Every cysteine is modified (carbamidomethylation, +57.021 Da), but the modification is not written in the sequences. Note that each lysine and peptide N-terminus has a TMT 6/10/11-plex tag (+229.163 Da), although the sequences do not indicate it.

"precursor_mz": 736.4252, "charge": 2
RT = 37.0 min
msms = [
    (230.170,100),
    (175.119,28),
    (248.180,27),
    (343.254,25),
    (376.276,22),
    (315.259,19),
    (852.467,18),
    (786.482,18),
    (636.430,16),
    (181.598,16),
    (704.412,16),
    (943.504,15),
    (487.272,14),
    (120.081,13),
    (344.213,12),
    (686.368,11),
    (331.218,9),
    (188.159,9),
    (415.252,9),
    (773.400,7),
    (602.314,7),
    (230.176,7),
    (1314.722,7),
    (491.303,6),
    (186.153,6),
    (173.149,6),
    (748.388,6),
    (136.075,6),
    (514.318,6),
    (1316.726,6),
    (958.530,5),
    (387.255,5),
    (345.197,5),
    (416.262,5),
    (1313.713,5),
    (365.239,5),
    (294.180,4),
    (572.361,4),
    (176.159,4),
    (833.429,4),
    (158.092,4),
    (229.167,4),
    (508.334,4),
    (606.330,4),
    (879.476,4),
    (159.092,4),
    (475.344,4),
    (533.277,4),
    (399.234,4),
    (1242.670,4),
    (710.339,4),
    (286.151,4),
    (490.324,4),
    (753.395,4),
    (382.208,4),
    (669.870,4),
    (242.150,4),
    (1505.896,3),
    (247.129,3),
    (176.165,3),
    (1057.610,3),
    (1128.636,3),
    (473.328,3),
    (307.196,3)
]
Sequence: NAVGDSLGILQR
Probability correct: 99%
Lower-ranked matches: n/a
Modified residues: only the fixed ones
Precursor mass error: +0.1 ppm
Bond coverage: 8 of 11
Protein match: Vesicular glutamate transporter 3 (Slc17a8, Q7TSF2)
Organism: Rattus norvegicus
Measured neutral mass: 1470.836 Da
Fragment annotation: y1-NH3+ (158.092), y1+ (175.119), tag ion (230.170), y2-NH3+ (286.151), b1+ (344.213), a2+ (387.255), y3-NH3+ (399.234), b2+ (415.252), y3+ (416.262), b3+ (514.318), b5+ (686.368), b6+ (773.400), y7+ (786.482), b8+ (943.504), y9+ (958.530), y11+ (1128.636)

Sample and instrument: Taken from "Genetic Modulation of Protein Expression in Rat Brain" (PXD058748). The origin of the sample is Rattus norvegicus. enzyme=trypsin. Instrument used: Orbitrap Fusion. Fragmentation used: HCD.